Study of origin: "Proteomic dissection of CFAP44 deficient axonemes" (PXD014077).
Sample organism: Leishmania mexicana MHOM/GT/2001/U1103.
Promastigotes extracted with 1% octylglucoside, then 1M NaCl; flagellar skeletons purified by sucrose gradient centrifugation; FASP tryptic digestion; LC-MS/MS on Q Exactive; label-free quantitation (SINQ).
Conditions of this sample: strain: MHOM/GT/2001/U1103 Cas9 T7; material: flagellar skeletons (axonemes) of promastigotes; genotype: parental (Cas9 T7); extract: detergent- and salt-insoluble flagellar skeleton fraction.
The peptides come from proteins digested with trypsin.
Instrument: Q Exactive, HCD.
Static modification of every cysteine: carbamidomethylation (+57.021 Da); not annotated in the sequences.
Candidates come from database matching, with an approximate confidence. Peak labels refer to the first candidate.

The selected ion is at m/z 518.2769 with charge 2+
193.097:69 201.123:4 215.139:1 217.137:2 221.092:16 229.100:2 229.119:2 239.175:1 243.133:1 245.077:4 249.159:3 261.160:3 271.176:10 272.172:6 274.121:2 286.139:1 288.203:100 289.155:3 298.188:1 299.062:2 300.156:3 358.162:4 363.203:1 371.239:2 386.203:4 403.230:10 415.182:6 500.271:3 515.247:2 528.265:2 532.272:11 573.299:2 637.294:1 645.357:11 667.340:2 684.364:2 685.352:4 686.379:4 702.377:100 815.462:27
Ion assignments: 193.097 a2, 201.123 int DL-CO, 215.139 int LE-CO, 221.092 b2, 229.119 int DL, 243.133 int LE, 245.077 int ED, 271.176 y2-NH3, 288.203 y2, 300.156 int GLE, 358.162 int LED, 386.203 y3-NH3, 403.230 y3, 415.182 int GLED, 515.247 y4-NH3, 532.272 y4, 645.357 y5, 684.364 y6-H2O, 685.352 y6-NH3, 702.377 y6, 815.462 y7
Best candidate: GYIGLEDLR 99%
Formula: C46H74N12O15; Error: -0.4 ppm; Cleavages seen: 6 of 8; Protein match: Centrin (LMXM_31_0660, E9B2I9); Stretches of unproven order: G1-Y2, L8-R9